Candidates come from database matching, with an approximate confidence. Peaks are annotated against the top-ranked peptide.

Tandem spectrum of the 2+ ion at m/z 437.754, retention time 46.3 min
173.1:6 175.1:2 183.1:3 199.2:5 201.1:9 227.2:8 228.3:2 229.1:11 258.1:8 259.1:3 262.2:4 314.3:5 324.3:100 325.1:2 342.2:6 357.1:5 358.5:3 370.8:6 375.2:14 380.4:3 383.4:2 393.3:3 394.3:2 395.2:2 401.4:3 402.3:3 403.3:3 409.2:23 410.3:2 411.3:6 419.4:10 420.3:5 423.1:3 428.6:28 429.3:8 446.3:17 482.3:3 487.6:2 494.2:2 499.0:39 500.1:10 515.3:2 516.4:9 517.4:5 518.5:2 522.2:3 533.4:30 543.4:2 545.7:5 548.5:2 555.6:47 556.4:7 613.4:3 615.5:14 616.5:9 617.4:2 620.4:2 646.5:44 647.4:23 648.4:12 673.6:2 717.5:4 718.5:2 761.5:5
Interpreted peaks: 175.1: y1, 262.2: y2, 375.2: y3, 446.3: y4, 533.4: y5, 646.5: y6, 761.5: y7, 229.1: b2, 342.2: b3, 613.4: b6, 515.3: y5-H2O, 516.4: y5-NH3, 411.3: b4-H2O, 482.3: b5-H2O, 201.1: a2, 314.3: a3, 428.6: precursor-H2O 2+, 647.4: y6 isotope
Best hit: LDLSALSR 99%
Modified residues: none | Molecular formula: C37H67N11O13 | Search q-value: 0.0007 | Order not shown by the fragments: none

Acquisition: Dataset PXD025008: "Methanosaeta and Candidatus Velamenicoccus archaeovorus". Sample details: run type: fraction series; organism: Methanosaeta and Candidatus Velamenicoccus archaeovorus (enrichment culture); material: cells; medium: methanogenic medium with limonene as carbon source; fraction: gel slice 10. For digestion, trypsin was used. MS instrument: LTQ Orbitrap Velos | fragmentation: CID. Fragments were measured at unit resolution, so match them within 0.5 m/z.